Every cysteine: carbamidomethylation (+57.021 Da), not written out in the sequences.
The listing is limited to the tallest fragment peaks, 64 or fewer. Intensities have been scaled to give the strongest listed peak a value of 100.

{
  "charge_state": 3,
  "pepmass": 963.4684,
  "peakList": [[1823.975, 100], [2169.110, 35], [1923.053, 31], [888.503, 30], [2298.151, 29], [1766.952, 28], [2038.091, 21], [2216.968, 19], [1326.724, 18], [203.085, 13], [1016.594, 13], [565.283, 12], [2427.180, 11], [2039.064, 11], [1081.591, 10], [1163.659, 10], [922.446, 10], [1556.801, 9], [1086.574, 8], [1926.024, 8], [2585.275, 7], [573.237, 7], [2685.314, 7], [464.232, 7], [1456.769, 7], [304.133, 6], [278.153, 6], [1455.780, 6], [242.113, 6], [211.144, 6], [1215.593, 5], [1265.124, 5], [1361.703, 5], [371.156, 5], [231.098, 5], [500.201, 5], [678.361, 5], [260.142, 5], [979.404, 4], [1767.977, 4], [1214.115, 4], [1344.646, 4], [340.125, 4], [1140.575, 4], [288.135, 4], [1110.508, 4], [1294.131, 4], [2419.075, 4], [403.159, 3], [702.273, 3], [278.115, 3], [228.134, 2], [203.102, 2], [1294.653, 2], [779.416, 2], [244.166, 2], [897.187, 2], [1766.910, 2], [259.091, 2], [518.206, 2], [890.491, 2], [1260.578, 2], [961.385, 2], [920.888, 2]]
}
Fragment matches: 278.153 is y2 +MK | 464.232 is y3 +W | 565.283 is y4 +T | 678.361 is y5 +I | 888.503 is y7 +PL | 1016.594 is y8 +K | 1163.659 is y9 +F | 1326.724 is y10 +Y | 1455.780 is y11 +E | 1556.801 is y12 +T | 1766.952 is y14 +PL | 1823.975 is y15 +G | 1923.053 is y16 +V | 2038.091 is y17 +D | 2169.110 is y18 +M | 2298.151 is y19 +E | 2427.180 is y20 +E | 1214.115 is y20^2 | 2585.275 is y22 +GT | 203.085 is b2 +AM | 304.133 is b3 +T | 260.142 is y2-H2O | 1140.575 is y19-H2O^2 | 573.237 is b6-H2O | 702.273 is b7-H2O | 203.102 is internal-TE-CO | 211.144 is internal-PL | 231.098 is internal-TE | 259.091 is internal-EE | 288.135 is internal-TW
Sequence: AMTGTEEMDVGPLTEYFKPLITWMK
Est. probability: 99%
Molecular formula: C131H202N28O39S3; Calculated mass: 2887.3846 Da; Error: -0.4 ppm; Source protein: Angiotensin-converting enzyme (NEMVEDRAFT_v1g210990, A7SEG1); Residues: 560-584; Observed mass: 2887.383 Da; Stretches of unproven order: A1-M2, G4-T5, P12-L13, P19-L20, M24-K25

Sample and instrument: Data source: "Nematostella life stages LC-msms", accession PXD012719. This one is from Nematostella vectensis. Digestion of the proteins employed trypsin. The mass spectrometer was Q Exactive. Processing: isotope clusters collapsed and converted to charge 1; other peaks left as measured.